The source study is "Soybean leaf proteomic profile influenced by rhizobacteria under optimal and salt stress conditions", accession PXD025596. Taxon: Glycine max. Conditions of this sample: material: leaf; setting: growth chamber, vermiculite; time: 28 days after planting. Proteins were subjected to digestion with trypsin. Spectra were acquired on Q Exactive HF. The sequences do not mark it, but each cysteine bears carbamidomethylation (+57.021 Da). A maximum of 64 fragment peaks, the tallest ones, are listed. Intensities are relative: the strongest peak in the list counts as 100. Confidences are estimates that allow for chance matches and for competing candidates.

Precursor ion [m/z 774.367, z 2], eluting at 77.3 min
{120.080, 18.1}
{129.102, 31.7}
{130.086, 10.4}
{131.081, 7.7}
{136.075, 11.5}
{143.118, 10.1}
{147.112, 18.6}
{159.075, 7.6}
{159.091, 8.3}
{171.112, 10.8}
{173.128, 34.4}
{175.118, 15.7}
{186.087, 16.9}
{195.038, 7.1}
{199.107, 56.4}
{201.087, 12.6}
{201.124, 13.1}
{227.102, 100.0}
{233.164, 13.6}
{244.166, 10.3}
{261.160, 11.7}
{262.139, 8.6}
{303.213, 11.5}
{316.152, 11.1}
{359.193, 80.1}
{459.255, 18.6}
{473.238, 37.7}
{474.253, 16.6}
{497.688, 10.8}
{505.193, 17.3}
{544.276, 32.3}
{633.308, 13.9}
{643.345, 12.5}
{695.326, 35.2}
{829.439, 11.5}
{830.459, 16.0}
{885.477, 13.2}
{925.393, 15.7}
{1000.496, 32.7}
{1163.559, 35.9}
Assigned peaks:
y1 +K	147.112
y2 +D	262.139
y3 +P	359.193
y4 +N	473.238
y5 +A	544.276
y6 +V	643.345
y8 +EL	885.477
y9 +D	1000.496
y10 +Y	1163.559
y12^2 +PE	695.326
b2 +GT	159.075
y1-H2O	129.102
y1-NH3	130.086
a2	131.081
int(VA-CO)	143.118
int(VA)	171.112
int(AN)	186.087
int(TP)	199.107
int(PE)	227.102
int(PEYD)	505.193
Y immonium	136.075
Best candidate: GTPEYDELVANPDK
Conf.: confident
Molecular formula: C67H102N16O26
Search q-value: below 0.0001
Protein: Lipoxygenase (LOC100802887, I1LBB9)
Position in protein: 746-759
Protein's organism: Glycine max
Measured neutral mass: 1546.719 Da
Residues whose order the peaks leave open: G1-T2, P3-E4, E7-L8